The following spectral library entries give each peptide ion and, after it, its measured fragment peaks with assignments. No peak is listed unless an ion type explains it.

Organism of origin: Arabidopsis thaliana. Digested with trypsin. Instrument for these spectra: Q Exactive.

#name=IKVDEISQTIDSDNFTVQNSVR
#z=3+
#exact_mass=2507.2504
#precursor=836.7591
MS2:
(498.77,5) "b9-H2O++"
(507.78,4) "b9++"
(585.32,15) "b5+"
(613.32,4) "b11-NH3++"
(670.42,2) "a6+"
(685.37,3) "y6-NH3+"
(698.41,18) "b6+"
(702.39,49) "y6+"
(770.88,5) "b14-H2O++"
(785.43,9) "b7+"
(803.44,100) "y7+"
(853.42,5) "b15++"
(913.50,14) "b8+"
(933.48,5) "y8-NH3+"
(950.51,33) "y8+"
(996.54,22) "b9-H2O+"
(1014.55,29) "b9+"
(1047.52,7) "y9-NH3+"
(1064.55,27) "y9+"
(1109.62,6) "b10-H2O+"
(1127.63,12) "b10+"
(1162.56,7) "y10-NH3+"
(1179.59,15) "y10+"
(1242.67,13) "b11+"
(1249.60,5) "y11-NH3+"
(1266.61,31) "y11+"
(1364.62,34) "y12-NH3+"
(1381.64,74) "y12+"
(1444.72,17) "b13+"
(1558.76,16) "b14+"
Conf.: 0.99